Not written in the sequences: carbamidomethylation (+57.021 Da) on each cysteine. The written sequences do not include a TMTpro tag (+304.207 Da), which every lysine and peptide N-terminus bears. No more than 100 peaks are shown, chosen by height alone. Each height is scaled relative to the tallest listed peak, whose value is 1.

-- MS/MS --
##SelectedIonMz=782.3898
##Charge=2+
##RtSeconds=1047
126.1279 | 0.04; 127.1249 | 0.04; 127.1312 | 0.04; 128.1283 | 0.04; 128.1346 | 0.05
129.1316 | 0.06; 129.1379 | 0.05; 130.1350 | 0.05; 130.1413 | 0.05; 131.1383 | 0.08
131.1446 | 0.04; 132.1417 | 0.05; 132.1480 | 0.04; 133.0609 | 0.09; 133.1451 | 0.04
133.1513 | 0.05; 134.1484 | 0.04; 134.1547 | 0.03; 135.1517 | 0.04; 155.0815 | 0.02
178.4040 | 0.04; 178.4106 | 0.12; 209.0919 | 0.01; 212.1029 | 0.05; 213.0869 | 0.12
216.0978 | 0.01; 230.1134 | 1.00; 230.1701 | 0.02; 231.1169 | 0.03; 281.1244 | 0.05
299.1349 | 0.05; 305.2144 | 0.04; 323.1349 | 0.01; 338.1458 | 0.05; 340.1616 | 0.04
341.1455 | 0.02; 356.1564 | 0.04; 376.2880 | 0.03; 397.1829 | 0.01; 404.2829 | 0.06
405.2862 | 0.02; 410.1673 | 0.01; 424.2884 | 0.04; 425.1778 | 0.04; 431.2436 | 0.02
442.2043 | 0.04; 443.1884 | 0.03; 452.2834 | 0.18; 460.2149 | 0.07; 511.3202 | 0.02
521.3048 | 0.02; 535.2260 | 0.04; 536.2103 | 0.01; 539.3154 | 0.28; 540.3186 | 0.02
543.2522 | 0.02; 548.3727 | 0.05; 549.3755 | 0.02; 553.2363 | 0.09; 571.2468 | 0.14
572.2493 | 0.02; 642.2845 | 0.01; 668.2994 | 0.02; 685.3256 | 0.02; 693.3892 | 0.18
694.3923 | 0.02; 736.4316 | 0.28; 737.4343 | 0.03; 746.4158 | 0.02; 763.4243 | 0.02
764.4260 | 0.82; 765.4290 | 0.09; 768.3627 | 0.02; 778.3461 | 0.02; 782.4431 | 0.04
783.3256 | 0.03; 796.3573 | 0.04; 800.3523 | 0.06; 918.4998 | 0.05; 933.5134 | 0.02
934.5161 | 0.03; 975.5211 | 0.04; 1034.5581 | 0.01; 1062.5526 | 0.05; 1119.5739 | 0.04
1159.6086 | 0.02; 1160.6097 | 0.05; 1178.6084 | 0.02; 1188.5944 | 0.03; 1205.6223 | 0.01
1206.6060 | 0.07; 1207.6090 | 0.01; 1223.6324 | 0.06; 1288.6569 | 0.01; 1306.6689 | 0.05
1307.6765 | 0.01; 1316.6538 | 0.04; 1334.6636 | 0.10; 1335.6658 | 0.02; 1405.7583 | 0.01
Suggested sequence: FSPGAPGGSGSQPN
Conf.: secure, 99%
Formula: C61[13C]7H103N17[15N]2O23 | Calculated monoisotopic mass: 1562.7650 Da | Precursor mass error: +0.0 ppm | Bond coverage: 10 of 13 | Source protein: Zyxin (ZYX, Q15942) | Location: 280-293 | Precursor neutral mass: 1562.765 Da | Peptide ends: one end was not made by the enzyme | Stretches of unproven order: P3-G4, P6-G7, P13-N14
Matched peaks: 230.1134 y2 | 764.4260 b5 | 539.3154 b2 | 736.4316 a5 | 693.3892 b4 | 452.2834 b1 | 571.2468 y6-H2O | 213.0869 y2-NH3 | 1334.6636 b12 | 765.4290 b5 M+1 | 131.1383 tag reporter | 1206.6060 b11 | 800.3523 y9 | 129.1316 tag reporter | 1306.6689 a12 | 132.1417 tag reporter | 212.1029 y2-H2O | 299.1349 internal PGGS | 128.1346 tag reporter | 130.1350 tag reporter | 1062.5526 b9 | 129.1379 tag reporter | 133.1513 tag reporter | 918.4998 b7 | 130.1413 tag reporter | 134.1484 tag reporter | 135.1517 tag reporter | 133.1451 tag reporter | 128.1283 tag reporter | 340.1616 y3-H2O | 127.1312 tag reporter | 424.2884 a1 | 131.1446 tag reporter | 356.1564 internal PGGSG | 975.5211 b8 | 126.1279 tag reporter | 132.1480 tag reporter | 127.1249 tag reporter | 305.2144 whole tag | 1316.6538 b12-H2O | 1119.5739 b10 | 134.1547 tag reporter | 1188.5944 b11-H2O | 231.1169 y2 M+1 | 737.4343 a5 M+1 | 443.1884 internal PGGSGS | 511.3202 a2 | 540.3186 b2 M+1 | 1178.6084 a11 | 1335.6658 b12 M+1 | 341.1455 y3-NH3 | 572.2493 y6-H2O M+1 | 521.3048 b2-H2O | 694.3923 b4 M+1 | 155.0815 internal PG | 746.4158 b5-H2O | 1207.6090 b11 M+1 | 1034.5581 a9 | 216.0978 internal SQ | 1307.6765 a12 M+1

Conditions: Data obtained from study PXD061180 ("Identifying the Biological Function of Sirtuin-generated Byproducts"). The sample was obtained from Homo sapiens. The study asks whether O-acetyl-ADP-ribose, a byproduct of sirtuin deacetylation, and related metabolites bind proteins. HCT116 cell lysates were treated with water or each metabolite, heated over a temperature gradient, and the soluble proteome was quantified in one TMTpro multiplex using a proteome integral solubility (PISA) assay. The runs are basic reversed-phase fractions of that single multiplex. Conditions of this sample: strain: HCT116; material: cell lysate; extract: soluble fraction after 48-58 °C heat gradient; multiplexed treatments: water control, O-acetyl-ADP-ribose, ADP-ribose, nicotinamide, NAD, AMP (1 mM each). Proteins were digested with trypsin. Run on Orbitrap Fusion Lumos, fragmented with HCD.